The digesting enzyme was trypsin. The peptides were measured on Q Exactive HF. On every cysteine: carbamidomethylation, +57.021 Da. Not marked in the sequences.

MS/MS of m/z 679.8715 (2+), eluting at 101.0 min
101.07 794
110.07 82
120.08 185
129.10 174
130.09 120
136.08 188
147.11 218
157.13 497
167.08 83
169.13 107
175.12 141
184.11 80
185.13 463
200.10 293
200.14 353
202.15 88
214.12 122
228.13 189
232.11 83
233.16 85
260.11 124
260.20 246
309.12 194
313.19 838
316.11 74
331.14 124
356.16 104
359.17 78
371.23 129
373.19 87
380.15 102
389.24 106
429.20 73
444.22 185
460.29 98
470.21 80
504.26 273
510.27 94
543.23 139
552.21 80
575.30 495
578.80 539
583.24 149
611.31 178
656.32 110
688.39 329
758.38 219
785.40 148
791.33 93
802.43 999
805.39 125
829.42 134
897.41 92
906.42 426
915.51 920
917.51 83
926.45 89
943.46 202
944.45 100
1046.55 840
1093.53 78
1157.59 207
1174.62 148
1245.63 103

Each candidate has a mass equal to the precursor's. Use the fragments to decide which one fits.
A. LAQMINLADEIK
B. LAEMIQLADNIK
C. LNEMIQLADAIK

(A)
Matches (b and y ions) = 14 for A, 5 for B and 4 for C.

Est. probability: 0.99
Peak annotations: {"101.07": "immonium Q", "129.10": "y1-H2O", "130.09": "y1-NH3", "147.11": "y1", "157.13": "a2", "185.13": "b2", "200.10": "internal-AQ", "200.14": "internal-IN-CO", "228.13": "internal-IN", "232.11": "internal-QM-CO", "260.11": "internal-QM", "260.20": "y2", "313.19": "b3", "316.11": "internal-ADE", "331.14": "internal-AQM", "359.17": "internal-MIN", "371.23": "y3-H2O", "373.19": "internal-QMI", "389.24": "y3", "429.20": "internal-LADE", "444.22": "b4", "504.26": "y4", "575.30": "y5", "578.80": "y10-H2O^2", "688.39": "y6", "785.40": "y7-NH3", "802.43": "y7", "915.51": "y8", "1046.55": "y9", "1157.59": "y10-NH3", "1174.62": "y10", "1245.63": "y11"}